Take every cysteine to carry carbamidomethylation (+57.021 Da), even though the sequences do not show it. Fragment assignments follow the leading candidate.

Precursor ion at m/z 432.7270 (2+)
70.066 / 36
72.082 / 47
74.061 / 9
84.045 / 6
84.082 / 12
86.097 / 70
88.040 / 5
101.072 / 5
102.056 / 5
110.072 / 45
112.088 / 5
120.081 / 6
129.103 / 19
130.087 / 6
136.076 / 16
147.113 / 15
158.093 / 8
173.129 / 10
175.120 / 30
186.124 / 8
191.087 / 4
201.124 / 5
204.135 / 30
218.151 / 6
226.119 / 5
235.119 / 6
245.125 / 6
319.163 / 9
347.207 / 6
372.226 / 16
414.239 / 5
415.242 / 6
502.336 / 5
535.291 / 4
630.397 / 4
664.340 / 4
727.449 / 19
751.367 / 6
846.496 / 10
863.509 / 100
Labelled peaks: 147.113 y(1) +K | 218.151 y(2) +A | 372.226 y(4) +PG | 535.291 y(5) +Y | 664.340 y(6) +E | 751.367 y(7) +S | 201.124 b(2) +LS | 129.103 y(1)-H2O | 130.087 y(1)-NH3 | 173.129 a(2) | 226.119 internal-PGA | 70.066 imm P | 84.045 imm E-H2O | 84.082 imm K-NH3 | 86.097 imm L/I | 102.056 imm E | 136.076 imm Y
Sequences that fit:
1. LSEYPGAK (0.99)
Modifications: none
Mass error: +0.7 ppm
Matched intensity: 39%
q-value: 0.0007
Protein match: Carboxylesterase NlhH (nlhH3, A0ABY3ZDE2)
Protein positions: 283-290
Organism: Streptomyces rimosus
Precursor neutral mass: 863.439 Da
Residues the ladder does not order: P5-G6

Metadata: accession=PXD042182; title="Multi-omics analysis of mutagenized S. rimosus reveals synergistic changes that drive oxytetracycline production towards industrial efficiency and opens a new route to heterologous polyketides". This sample is of Streptomyces rimosus subsp. rimosus origin. The sample: material: cells. Proteins were digested with trypsin. The mass spectrometer used for acquisition was Q Exactive HF. The peak lists were processed by MaxQuant, which moves fragments of known charge to their 1+ m/z.